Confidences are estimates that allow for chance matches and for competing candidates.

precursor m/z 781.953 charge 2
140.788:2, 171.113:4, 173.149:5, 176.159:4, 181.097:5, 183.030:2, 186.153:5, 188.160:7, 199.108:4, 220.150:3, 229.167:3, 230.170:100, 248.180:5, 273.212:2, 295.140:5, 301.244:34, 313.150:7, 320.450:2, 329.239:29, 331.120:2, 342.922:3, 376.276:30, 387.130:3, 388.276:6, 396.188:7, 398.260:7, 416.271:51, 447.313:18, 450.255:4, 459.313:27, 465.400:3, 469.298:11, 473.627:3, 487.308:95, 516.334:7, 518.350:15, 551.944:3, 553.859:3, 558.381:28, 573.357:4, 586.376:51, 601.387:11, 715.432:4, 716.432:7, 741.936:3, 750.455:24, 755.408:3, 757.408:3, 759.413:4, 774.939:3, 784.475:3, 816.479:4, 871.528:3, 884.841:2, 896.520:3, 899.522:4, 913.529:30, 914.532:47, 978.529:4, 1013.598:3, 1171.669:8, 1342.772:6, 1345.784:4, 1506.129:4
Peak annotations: 171.113 = internal-AV, 181.097 = internal-PT-18, 199.108 = internal-PT, 230.170 = whole tag, 295.140 = internal-PTN-18, 301.244 = a1, 313.150 = internal-PTN, 329.239 = b1, 376.276 = y1, 388.276 = a2, 398.260 = b2-18, 416.271 = b2, 447.313 = y2, 459.313 = a3, 469.298 = b3-18, 487.308 = b3, 518.350 = y3, 558.381 = a4, 586.376 = b4, 601.387 = y4-64, 715.432 = y5-64, 784.475 = b6, 816.479 = y6-64, 913.529 = y7-64
Peptide: (tmt)-VSAVPTNM(ox)AAK(tmt)
Match probability: 99%
Modifications: a TMT 6/10/11-plex tag on the N-terminus, oxidation on M8 and a TMT 6/10/11-plex tag on K11; Chemical formula: C62[13C]8H121N15[15N]2O20S; Calculated monoisotopic mass: 1561.8904 Da; Intensity explained: 73%; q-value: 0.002; Neutral mass: 1561.891 Da; Residues the ladder does not order: P5-T6, N7-M8

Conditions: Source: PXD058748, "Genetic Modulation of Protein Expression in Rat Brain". Organism(s): Rattus norvegicus. Conditions of this sample: material: whole brain. The peptides result from digestion with trypsin. Peptides were fragmented with HCD and the spectra were recorded on Orbitrap Fusion.